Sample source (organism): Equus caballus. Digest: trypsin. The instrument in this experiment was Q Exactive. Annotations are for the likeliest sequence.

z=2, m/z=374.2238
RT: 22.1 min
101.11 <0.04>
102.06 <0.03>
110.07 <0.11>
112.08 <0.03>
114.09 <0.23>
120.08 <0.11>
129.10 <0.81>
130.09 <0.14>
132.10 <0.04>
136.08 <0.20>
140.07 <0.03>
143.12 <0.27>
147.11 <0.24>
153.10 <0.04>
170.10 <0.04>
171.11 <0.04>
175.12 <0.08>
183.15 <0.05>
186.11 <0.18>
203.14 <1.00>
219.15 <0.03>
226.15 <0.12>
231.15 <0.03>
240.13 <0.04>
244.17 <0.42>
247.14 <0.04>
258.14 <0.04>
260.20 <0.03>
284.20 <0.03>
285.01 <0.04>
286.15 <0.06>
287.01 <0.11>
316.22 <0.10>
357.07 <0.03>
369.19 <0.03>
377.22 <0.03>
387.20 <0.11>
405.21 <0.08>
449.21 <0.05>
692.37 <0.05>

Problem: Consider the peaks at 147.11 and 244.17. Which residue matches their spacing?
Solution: Here the gap is 97.06, a match for proline (P) with its residue mass of 97.05.

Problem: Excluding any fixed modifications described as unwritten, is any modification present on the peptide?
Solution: No, none to report.

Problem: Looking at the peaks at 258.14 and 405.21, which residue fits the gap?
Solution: Spacing 147.07 -> phenylalanine (F), residue mass 147.07.

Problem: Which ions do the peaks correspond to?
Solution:
m/z 147.11: y1
m/z 244.17: y2
m/z 171.11: b2
m/z 258.14: b3
m/z 405.21: b4
m/z 129.10: y1-H2O
m/z 130.09: y1-NH3
m/z 226.15: y2-H2O
m/z 153.10: b2-H2O
m/z 240.13: b3-H2O
m/z 387.20: b4-H2O
m/z 143.12: a2
m/z 377.22: a4
m/z 101.11: imm(K)
m/z 120.08: imm(F)

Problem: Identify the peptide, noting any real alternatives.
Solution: GISFVPK
ID confidence: 0.98

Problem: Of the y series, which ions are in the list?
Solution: y1 and y2.

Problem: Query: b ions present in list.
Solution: b2, b3 and b4.

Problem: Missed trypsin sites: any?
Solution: No, none.

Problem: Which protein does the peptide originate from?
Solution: Filamin A (FLNA, F7BH02), residues 2008 to 2014.